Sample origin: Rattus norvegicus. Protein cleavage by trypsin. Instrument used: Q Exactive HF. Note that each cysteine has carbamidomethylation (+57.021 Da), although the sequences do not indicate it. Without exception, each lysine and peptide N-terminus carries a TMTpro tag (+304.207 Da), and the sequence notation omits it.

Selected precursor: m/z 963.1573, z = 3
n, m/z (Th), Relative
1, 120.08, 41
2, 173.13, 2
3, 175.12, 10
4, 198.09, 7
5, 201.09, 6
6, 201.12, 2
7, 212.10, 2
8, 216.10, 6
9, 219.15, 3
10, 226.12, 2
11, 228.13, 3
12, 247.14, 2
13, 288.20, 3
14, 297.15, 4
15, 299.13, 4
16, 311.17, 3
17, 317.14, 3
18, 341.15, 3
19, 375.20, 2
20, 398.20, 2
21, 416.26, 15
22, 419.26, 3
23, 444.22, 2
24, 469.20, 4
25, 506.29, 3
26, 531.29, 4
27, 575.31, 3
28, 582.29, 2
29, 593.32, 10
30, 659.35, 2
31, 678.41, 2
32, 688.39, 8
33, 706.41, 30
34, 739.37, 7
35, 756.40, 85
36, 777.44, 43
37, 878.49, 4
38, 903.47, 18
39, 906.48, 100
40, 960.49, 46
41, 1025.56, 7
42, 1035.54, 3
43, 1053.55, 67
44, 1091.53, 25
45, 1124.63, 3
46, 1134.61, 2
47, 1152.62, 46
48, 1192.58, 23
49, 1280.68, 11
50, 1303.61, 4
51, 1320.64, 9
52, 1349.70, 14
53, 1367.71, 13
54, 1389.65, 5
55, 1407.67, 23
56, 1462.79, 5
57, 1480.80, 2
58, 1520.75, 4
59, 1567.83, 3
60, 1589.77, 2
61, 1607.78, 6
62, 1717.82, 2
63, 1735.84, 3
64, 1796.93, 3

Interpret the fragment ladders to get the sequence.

Precursor neutral mass is 2886.450 Da (m/z 963.1573, charge state 3+).

Beginning at water plus a proton (19.018), read the y ions from the C-terminus:
y1 175.12: +156.10 = R
y2 288.20: +113.08 = L/I
y3 416.26: +128.06 = Q
y4 531.29: +115.03 = D
y5 659.35: +128.06 = Q
y6 756.40: +97.05 = P
y7 903.47: +147.07 = F
y8 960.49: +57.02 = G
y9 1091.53: +131.04 = M
y10 1192.58: +101.05 = T
y11 1320.64: +128.06 = Q
y12 1407.67: +87.03 = S
y13 1520.75: +113.08 = L/I
y14 1607.78: +87.03 = S
y15 1735.84: +128.06 = Q
From the final y ion to the full peptide (MH+): 1151.62 = an unread stretch

The b series is read from the N-terminus and starts from a proton (1.007):
b1 419.26: +418.25 = N with the terminal +304.21
b2 506.29: +87.03 = S
b3 593.32: +87.03 = S
b4 706.41: +113.09 = L/I
b5 777.44: +71.03 = A
b6 906.48: +129.04 = E
b7 1053.55: +147.07 = F
b8 1152.62: +99.07 = V
b9 1280.68: +128.06 = Q
b10 1367.71: +87.03 = S
b11 1480.80: +113.09 = L/I
b12 1567.83: +87.03 = S
b14 1796.93: +229.10 = maybe Q + T; order not shown

Record: peptide NSSLAEFVQSLSQTMGFPQDQIR, matched; mass 2886.451 Da, calculated. The steps do not tell L from I, so the letters chosen there are not shown by the ladders.

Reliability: 0.99
Marked peaks: 120.08 F immonium; 173.13 internal SL-CO; 175.12 y1; 198.09 internal QS-H2O; 201.09 internal AE; 201.12 internal SL; 216.10 internal QS; 219.15 internal FV-CO; 226.12 internal PQ; 228.13 internal VQ; 247.14 internal FV; 288.20 y2; 299.13 internal SQT-H2O; 317.14 internal SQT; 341.15 internal PQD; 375.20 internal FVQ; 416.26 y3; 419.26 b1; 469.20 internal PQDQ; 506.29 b2; 531.29 y4; 575.31 b3-H2O; 582.29 internal PQDQI; 593.32 b3; 659.35 y5; 678.41 a4; 688.39 b4-H2O; 706.41 b4; 739.37 y6-NH3; 756.40 y6; 777.44 b5; 878.49 a6; 903.47 y7; 906.48 b6; 960.49 y8; 1025.56 a7; 1035.54 b7-H2O; 1053.55 b7; 1091.53 y9; 1124.63 a8; 1134.61 b8-H2O; 1152.62 b8; 1192.58 y10; 1280.68 b9; 1303.61 y11-NH3; 1320.64 y11; 1349.70 b10-H2O; 1367.71 b10; 1389.65 y12-H2O; 1407.67 y12; 1462.79 b11-H2O; 1480.80 b11; 1520.75 y13; 1567.83 b12; 1589.77 y14-H2O; 1607.78 y14; 1717.82 y15-H2O; 1735.84 y15; 1796.93 b14